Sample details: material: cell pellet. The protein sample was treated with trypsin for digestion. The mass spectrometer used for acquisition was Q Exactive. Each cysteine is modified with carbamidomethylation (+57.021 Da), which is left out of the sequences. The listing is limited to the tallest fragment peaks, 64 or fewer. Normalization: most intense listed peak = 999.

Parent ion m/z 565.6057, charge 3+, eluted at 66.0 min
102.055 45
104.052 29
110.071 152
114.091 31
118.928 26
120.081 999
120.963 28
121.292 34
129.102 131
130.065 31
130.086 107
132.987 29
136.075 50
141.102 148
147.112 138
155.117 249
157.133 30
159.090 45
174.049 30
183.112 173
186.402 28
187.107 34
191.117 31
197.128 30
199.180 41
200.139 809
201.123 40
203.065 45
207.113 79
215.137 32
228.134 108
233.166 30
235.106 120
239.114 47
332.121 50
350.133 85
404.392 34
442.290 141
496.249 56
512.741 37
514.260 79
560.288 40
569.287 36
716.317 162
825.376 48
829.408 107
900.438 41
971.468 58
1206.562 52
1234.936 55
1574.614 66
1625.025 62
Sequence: NIFSDFAALSDHTEK
Estimated confidence: 99%
Other contenders: none in contention
Modified residues: none
Molecular formula: C75H111N19O26
Intensity explained: 70%
Cleavages seen: 7 of 14
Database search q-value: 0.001
From protein: Chromosome partition protein Smc (smc, A0AA87NPP6)
Location: 464-478
Neutral mass: 1693.795 Da
Stretches of unproven order: N1-I2, F3-F6, S10-D11, H12-E14
Assignments: 147.11 is y1, 514.26 is y4, 716.32 is y6, 829.41 is y7, 900.44 is y8, 971.47 is y9, 228.13 is b2, 129.10 is y1-H2O, 130.09 is y1-NH3, 496.25 is y4-H2O, 200.14 is a2, 183.11 is internal LS-H2O, 201.12 is internal LS, 203.07 is internal SD, 207.11 is internal FS-CO, 235.11 is internal FS, 239.11 is internal HT, 332.12 is internal FSD-H2O, 350.13 is internal FSD, 102.06 is Imm-E, 110.07 is Imm-H, 120.08 is Imm-F